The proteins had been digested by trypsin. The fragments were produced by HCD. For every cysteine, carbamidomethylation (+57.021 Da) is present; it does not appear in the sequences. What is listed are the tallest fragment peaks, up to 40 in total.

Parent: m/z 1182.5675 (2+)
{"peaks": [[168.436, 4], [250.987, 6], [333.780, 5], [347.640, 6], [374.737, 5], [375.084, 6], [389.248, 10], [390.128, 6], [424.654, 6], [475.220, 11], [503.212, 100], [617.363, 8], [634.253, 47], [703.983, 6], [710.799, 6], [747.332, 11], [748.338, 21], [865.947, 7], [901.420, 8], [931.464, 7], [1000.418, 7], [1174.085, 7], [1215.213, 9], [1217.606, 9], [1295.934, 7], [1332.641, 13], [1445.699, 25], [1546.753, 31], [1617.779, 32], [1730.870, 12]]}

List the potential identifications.
(-17.03)-QDYLMLATLDENEEVIDGGKK
Est. probability: 0.99

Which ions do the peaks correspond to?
{"389.25": "y4", "390.13": "b3", "475.22": "a4", "503.21": "b4", "617.36": "y6", "634.25": "b5", "747.33": "b6", "865.95": "y16++", "901.42": "b8-H2O", "931.46": "y17++", "1217.61": "y11", "1332.64": "y12", "1445.70": "y13", "1546.75": "y14", "1617.78": "y15", "1730.87": "y16"}

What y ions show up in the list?
y4, y6, y11, y12, y13, y14, y15, y16 and y17.

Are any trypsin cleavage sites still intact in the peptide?
After K20; 1 in total.